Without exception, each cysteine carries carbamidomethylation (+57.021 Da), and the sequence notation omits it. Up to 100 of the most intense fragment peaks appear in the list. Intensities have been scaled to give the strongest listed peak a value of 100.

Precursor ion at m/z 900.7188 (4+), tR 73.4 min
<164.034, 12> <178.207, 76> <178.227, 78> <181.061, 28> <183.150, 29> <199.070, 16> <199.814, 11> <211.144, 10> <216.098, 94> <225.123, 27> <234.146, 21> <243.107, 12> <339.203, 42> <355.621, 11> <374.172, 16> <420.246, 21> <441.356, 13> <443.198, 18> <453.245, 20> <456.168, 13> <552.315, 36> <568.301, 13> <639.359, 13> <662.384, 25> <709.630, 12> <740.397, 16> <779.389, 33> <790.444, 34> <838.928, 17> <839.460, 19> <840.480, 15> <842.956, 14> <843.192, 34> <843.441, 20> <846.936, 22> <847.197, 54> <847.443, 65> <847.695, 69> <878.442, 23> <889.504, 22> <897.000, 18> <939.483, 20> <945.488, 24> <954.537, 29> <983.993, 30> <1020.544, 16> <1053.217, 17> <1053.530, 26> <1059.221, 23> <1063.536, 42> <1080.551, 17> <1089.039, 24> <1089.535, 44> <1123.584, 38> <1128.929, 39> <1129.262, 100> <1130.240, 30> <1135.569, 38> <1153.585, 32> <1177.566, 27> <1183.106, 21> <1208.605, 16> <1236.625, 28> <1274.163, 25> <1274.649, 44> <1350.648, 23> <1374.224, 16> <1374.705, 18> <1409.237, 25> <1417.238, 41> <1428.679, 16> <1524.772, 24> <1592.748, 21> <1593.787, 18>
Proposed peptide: SQPLQNVSTVLQKPNPLYNQNTDMVQK[+114.0429]SVSK
Assignment confidence: good
Chemical formula: C154H255N45O52S | Mass error: +1.3 ppm | Explained intensity: 35% | Bond coverage: 13 of 30 | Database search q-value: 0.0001 | Protein match: Isoform 2 of Clathrin interactor 1 (CLINT1, Q14677-2) | Protein's organism: Homo sapiens | Measured neutral mass: 3598.846 Da
Explained peaks: 234.15 -> y2; 420.25 -> y4; 662.38 -> y5; 790.44 -> y6; 889.50 -> y7; 1020.54 -> y8; 1135.57 -> y9; 568.30 -> y9++; 1236.63 -> y10; 1350.65 -> y11; 1592.75 -> y13; 1089.04 -> y18++; 1417.24 -> y24++; 1128.93 -> y29+++; 216.10 -> b2; 1208.61 -> y20-NH3++; 199.07 -> b2-NH3; 339.20 -> int. QPL; 453.25 -> int. PLQN; 552.32 -> int. PLQNV; 1089.54 -> y18++ iso1; 1129.26 -> y29+++ iso1

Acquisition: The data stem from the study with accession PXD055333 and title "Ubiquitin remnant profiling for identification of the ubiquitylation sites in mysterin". Source species: Homo sapiens. Sample details: strain: HEK293T; material: cells; genotype: mysterin RING finger and ATPase mutant (H4014N/K2426A/K2775A) overexpression; extract: K-ε-GG ubiquitin remnant peptide enrichment. The peptides result from digestion with trypsin. Instrument and fragmentation method: Orbitrap Fusion Lumos, HCD.